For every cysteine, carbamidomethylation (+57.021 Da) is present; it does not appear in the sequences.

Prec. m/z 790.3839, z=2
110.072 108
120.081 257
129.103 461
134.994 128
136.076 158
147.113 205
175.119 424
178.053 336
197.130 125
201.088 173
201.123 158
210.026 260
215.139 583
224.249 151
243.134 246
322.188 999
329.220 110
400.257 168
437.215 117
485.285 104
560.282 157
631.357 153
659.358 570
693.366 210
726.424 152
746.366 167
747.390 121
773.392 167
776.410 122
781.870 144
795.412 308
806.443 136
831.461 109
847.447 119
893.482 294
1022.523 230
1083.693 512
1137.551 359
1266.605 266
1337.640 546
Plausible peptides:
1. ELAEDESLQKDFR, probability 0.99
Modifications: none
Chemical formula: C67H106N18O26
Error: +0.4 ppm
Intensity explained: 52%
Backbone bonds with an ion: 10 of 12
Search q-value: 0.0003
Observed mass: 1578.753 Da
Ion assignments:
175.119,y1+
322.188,y2+
437.215,y3+
693.366,y5+
806.443,y6+
893.482,y7+
1022.523,y8+
1137.551,y9+
1266.605,y10+
1337.640,y11+
243.134,b2+
560.282,y9-H2O++
215.139,a2+
781.870,prec-NH3++
201.088,internal-AE
201.123,internal-SL
120.081,immonium F

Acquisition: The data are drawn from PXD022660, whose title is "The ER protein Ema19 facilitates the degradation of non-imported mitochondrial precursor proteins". Species in the dataset: Chlamydomonas reinhardtii and Saccharomyces cerevisiae. Protease for the digest: trypsin. The spectra were recorded on Q Exactive HF. Fragment m/z values are singly charged equivalents where a charge could be assigned, and as recorded otherwise.